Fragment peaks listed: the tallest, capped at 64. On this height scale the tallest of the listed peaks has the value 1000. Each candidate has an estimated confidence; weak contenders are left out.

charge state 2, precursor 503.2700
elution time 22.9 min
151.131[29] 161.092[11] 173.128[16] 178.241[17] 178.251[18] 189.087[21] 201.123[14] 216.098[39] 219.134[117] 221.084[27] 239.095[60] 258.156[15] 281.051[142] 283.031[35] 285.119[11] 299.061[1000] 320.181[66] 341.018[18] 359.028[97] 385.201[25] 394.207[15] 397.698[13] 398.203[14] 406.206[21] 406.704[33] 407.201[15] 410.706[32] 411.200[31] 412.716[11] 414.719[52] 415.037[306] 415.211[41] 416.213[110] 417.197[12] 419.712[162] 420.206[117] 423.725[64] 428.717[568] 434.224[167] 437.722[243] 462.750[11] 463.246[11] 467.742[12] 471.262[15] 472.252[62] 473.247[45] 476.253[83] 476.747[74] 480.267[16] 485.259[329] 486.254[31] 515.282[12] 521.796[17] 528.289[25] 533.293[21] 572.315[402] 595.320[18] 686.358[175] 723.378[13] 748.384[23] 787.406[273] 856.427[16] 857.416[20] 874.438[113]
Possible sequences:
* TRNTVNTSL: near certain, 99%
Elemental formula: C40H72N14O16 | Precursor error: +0.4 ppm | From protein: Coiled-coil domain-containing protein 66 (CCDC66, A2RUB6) | Location: 121-129 | Precursor neutral mass: 1004.525 Da | Order not fixed by the main ion series: T1-R2, N3-T4
Annotation: b8-H2O++ = 428.717; b5 = 572.315; b7 = 787.406; b8++ = 437.722; b6 = 686.358; y4 = 434.224; y2 = 219.134; b8 = 874.438; y4-H2O = 416.213; y3 = 320.181; b4 = 473.247; NT internal = 216.098; b7-H2O++ = 385.201; y7 = 748.384; TS internal = 189.087; y5 = 533.293; b8-NH3 = 857.416; b8-H2O = 856.427; b7++ = 394.207; b2 = 258.156; y2-H2O = 201.123; y5-H2O = 515.282; y4-NH3 = 417.197; TS-CO internal = 161.092

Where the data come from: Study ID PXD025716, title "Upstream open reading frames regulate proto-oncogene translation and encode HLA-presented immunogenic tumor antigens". The sample material stems from Homo sapiens. HLA class I immunoaffinity purification with pan-HLA antibody W6/32 from CD34-enriched progenitor cells; peptides separated on 25 cm PepMap nano-LC column, 90 min gradient, Orbitrap Fusion Lumos, data-dependent top-speed CID, m/z 400–650. Sample details: material: CD34-enriched hematopoietic progenitor cells from mobilized blood; clinical group: benign (no hematological malignancy); extract: HLA class I peptides (W6/32 immunoaffinity); method: nano-LC-MS/MS, Orbitrap Fusion Lumos, CID, positive. Prep note: protease digestion skipped. The method of fragmentation was CID.